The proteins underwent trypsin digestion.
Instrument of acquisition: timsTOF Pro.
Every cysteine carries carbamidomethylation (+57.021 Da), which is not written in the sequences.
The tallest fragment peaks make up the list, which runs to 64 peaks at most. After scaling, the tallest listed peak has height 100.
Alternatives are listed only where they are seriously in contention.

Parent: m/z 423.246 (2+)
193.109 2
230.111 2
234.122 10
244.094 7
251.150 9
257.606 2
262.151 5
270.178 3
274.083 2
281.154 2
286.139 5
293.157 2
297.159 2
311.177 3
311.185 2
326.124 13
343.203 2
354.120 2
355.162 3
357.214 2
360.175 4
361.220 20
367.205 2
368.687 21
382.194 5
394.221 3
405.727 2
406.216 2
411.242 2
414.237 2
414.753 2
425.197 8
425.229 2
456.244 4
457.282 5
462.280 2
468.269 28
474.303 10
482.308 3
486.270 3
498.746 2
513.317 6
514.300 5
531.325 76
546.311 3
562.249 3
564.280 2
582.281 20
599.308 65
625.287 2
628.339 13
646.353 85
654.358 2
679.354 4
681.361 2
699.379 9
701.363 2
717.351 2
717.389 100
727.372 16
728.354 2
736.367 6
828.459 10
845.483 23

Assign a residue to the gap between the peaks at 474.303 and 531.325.
The gap amounts to 57.022; the matching residue is glycine (G) at residue mass 57.021.

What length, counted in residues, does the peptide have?
Its length is 8 residues.

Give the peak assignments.
262.15  y2
361.22  y3
474.30  y4
531.33  y5
646.35  y6
717.39  y7
457.28  y4-NH3
513.32  y5-H2O
514.30  y5-NH3
628.34  y6-H2O
699.38  y7-H2O
297.16  b3-H2O
355.16  b4-NH3
414.24  prec-H2O++
845.48  prec
244.09  int(ADG)
286.14  int(DGL)
357.21  int(GLVS)

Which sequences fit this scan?
KADGLVSR
Estimated probability: 0.99

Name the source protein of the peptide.
histidine kinase (CCNA_03171, A0A0H3CCG2), residues 374 to 381.

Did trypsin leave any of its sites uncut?
After K1; 1 in total.

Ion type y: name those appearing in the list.
y2, y3, y4, y5, y6 and y7.

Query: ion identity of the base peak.
Peak at m/z 717.389, assigned y7: the last 7 residues (ADGLVSR), charge 1+.